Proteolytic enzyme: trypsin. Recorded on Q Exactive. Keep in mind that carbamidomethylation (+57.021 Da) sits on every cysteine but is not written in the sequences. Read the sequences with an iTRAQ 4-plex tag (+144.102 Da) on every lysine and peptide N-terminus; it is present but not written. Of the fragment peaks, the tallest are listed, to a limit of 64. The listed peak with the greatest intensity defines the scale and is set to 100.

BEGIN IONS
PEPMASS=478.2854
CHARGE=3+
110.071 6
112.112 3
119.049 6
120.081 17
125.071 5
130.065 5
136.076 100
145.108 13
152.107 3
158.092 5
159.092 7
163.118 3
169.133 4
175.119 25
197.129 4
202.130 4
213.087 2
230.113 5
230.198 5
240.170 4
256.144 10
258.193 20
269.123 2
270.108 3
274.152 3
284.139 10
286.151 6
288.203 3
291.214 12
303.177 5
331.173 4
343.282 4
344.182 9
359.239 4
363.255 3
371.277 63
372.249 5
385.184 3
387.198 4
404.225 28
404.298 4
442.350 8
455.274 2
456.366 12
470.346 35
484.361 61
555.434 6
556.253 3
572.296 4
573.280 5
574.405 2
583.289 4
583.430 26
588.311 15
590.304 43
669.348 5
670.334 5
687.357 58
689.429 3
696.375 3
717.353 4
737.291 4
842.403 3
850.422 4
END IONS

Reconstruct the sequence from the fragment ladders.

The precursor ion at m/z 478.2854 carries charge 3+, so its neutral mass is 1431.834 Da.

Reading the y ions from the C-terminus, with water plus a proton (19.018) as the start:
y1 175.119: +156.101 = R
y2 303.177: +128.058 = Q
y3 404.225: +101.048 = T
y4 590.304: +186.079 = W
y5 687.357: +97.053 = P
y6 850.422: +163.065 = Y
Difference between MH+ and the last y ion: 582.42 = a stretch that the mass alone does not identify

b series, read from the N-terminus, starting from a proton (1.007):
b1 258.193: +257.186 = L/I with the terminal +144.10
b2 371.277: +113.084 = L/I
b3 484.361: +113.084 = L/I
b4 583.430: +99.069 = V

The match is LLIVYPWTQR (calculated mass 1431.836 Da). The masses do not tell L from I, so that choice is not read from the ladders.

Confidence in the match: very high, 99%
Identified fragments:
immonium Y 136.076
b2 371.277
b3 484.361
y5 687.357
y4 590.304
y3 404.225
b4 583.430
y1 175.119
b1 258.193
cleaved tag 145.108
a3 456.366
int. PW-CO 256.144
int. PW 284.139
y5++ 344.182
immonium W 159.092
a4 555.434
y2-NH3 286.151
y1-NH3 158.092
int. TQ 230.113
y5-NH3 670.334
y5-H2O 669.348
a1 230.198
y2 303.177
y4-NH3 573.280
y4-H2O 572.296
y3-NH3 387.198
y6 850.422
a2 343.282
int. PWT 385.184